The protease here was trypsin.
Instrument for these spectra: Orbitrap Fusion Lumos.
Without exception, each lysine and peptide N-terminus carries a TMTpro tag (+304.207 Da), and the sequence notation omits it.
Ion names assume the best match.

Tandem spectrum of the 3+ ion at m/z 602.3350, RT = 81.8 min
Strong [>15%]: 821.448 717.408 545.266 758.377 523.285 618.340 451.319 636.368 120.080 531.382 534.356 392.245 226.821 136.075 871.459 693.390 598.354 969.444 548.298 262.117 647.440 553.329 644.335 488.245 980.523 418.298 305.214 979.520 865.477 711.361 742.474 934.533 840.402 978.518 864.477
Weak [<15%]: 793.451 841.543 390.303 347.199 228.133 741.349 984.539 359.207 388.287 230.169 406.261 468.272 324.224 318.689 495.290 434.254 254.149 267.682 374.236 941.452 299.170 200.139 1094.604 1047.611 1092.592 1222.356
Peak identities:
  488.245 y4
  545.266 y5
  644.335 y6
  758.377 y7
  871.459 y8
  984.539 y9
  392.245 b1
  523.285 b2
  636.368 b3
  693.390 b4
  821.448 b5
  934.533 b6
  1047.611 b7
  741.349 y7-NH3
  495.290 a2
  793.451 a5
  254.149 internal VGP
  299.170 internal IGQ
  305.214 intact tag
Possible sequences:
* SMIGQLLNVGPSER, 99%
Chemical formula: C71[13C]7H134N20[15N]2O24S | Neutral mass: 1803.983 Da
Another precursor seems to contribute: SPEVFNLIM(+15.99)K (3+, m/z 601.35): y1 451.319, y2 598.354, b3 618.340, b4 717.408, b5 864.477, b6 978.518